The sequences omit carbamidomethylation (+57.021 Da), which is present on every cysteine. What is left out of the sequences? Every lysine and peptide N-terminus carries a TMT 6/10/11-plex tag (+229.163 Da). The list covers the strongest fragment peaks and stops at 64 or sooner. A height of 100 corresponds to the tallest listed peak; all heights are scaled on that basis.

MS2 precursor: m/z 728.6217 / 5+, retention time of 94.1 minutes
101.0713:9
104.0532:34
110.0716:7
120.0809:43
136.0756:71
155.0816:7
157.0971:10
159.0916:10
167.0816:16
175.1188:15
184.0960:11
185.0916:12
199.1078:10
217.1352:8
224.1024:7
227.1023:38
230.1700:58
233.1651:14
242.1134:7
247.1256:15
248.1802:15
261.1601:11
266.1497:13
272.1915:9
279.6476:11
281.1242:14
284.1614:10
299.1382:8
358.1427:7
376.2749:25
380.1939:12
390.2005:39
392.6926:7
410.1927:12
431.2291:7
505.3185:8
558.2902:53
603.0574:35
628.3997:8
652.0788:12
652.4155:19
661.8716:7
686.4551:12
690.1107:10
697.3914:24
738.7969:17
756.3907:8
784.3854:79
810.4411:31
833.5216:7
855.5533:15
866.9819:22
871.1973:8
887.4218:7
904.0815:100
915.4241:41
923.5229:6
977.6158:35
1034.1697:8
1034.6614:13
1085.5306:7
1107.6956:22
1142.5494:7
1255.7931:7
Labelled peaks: y12 2+ = 904.0815, b5 = 784.3854, cleaved tag = 230.1700, b3 = 558.2902, immonium F = 120.0809, b6 = 915.4241, b1 = 390.2005, int. PE = 227.1023, y13 2+ = 977.6158, y12 3+ = 603.0574, immonium M = 104.0532, y15 2+ = 1107.6956, y13 3+ isotope = 652.4155, y15 3+ = 738.7969, int. PS-H2O = 167.0816, y11 2+ = 855.5533, y1 = 175.1188, int. FI-CO = 233.1651, int. PAP = 266.1497, int. PS = 185.0916, y6 = 686.4551, y13 3+ = 652.0788, int. FI = 261.1601, int. PE-CO = 199.1078, int. PSV = 284.1614, int. PS-CO = 157.0971, a5 = 756.3907, y20 3+ = 871.1973, y9 2+ = 628.3997, int. PSVF = 431.2291, int. PEM = 358.1427, int. GPS-H2O = 224.1024, int. GPS = 242.1134, y9 = 1255.7931, int. GP = 155.0816, b8 = 1085.5306, b9 = 1142.5494
Best match: CPAPEMLGGPSVFIFPPKPKDTLLIAR
How sure: 0.99
Chemical formula: C161[13C]12H279N36[15N]3O41S2 | Calculated monoisotopic mass: 3638.0701 Da | Error: +0.6 ppm | Stretches of unproven order: P2-A3, P4-E5, P10-V12, F13-I14, P17-K18, P19-D21, T22-A26

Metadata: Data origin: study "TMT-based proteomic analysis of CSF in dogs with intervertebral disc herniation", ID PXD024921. Sample source (organism): Canis lupus familiaris. Sample details: material: cerebrospinal fluid; multiplexed groups: intervertebral disc herniation and healthy control, with pooled internal standard. Proteins were subjected to digestion with trypsin. The mass spectrometer was Q Exactive Plus.